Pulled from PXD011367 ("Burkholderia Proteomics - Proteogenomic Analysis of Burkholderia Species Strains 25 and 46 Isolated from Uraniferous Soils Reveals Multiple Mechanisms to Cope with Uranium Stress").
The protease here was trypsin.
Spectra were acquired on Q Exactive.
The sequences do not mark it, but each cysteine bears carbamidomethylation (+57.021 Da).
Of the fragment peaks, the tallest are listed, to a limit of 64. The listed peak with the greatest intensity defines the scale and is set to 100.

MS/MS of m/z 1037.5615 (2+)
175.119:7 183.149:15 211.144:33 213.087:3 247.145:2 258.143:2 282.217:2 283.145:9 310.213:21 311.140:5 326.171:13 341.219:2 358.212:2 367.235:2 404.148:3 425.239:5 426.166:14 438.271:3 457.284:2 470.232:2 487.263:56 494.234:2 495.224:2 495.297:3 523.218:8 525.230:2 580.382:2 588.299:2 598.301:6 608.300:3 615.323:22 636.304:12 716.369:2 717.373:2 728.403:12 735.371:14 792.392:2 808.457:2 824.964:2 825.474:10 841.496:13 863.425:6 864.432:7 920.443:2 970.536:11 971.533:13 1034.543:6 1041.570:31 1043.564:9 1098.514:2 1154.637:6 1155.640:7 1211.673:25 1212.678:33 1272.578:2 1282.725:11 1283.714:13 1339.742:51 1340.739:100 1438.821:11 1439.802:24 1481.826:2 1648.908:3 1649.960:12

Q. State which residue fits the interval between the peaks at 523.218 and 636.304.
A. Measured gap 113.086 versus residue mass 113.084: a match to leucine or isoleucine (L/I).

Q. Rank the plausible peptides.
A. FYDPLVGAGIAELIQPNTR
Confidence: 99%

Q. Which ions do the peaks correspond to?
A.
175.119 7 y1
183.149 15 internal PL-CO
211.144 33 internal PL
213.087 3 internal DP
247.145 2 unassigned
258.143 2 unassigned
282.217 2 unassigned
283.145 9 a2
310.213 21 internal PLV
311.140 5 b2
326.171 13 internal DPL
341.219 2 internal LVGA
358.212 2 unassigned
367.235 2 internal PLVG
404.148 3 unassigned
425.239 5 internal DPLV
426.166 14 b3
438.271 3 internal PLVGA
457.284 2 unassigned
470.232 2 y4-NH3
487.263 56 y4
494.234 2 unassigned
495.224 2 a4
495.297 3 unassigned
523.218 8 b4
525.230 2 unassigned
580.382 2 unassigned
588.299 2 unassigned
598.301 6 y5-NH3
608.300 3 unassigned
615.323 22 y5
636.304 12 b5
716.369 2 unassigned
717.373 2 b6-H2O
728.403 12 y6
735.371 14 b6
792.392 2 b7
808.457 2 unassigned
824.964 2 y16^2
825.474 10 unassigned
841.496 13 y7
863.425 6 b8
864.432 7 unassigned
920.443 2 b9
970.536 11 y8
971.533 13 y8+i
1034.543 6 unassigned
1041.570 31 y9
1043.564 9 unassigned
1098.514 2 unassigned
1154.637 6 y10
1155.640 7 y10+i
1211.673 25 y11
1212.678 33 y11+i
1272.578 2 unassigned
1282.725 11 y12
1283.714 13 unassigned
1339.742 51 y13
1340.739 100 unassigned
1438.821 11 y14
1439.802 24 unassigned
1481.826 2 unassigned
1648.908 3 y16
1649.960 12 unassigned

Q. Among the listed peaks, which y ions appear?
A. y1, y4, y5, y6, y7, y8, y9, y10, y11, y12, y13, y14 and y16.

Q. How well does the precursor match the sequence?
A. The calculated m/z equals 1037.5520; accordingly, the error equals +9.1 ppm.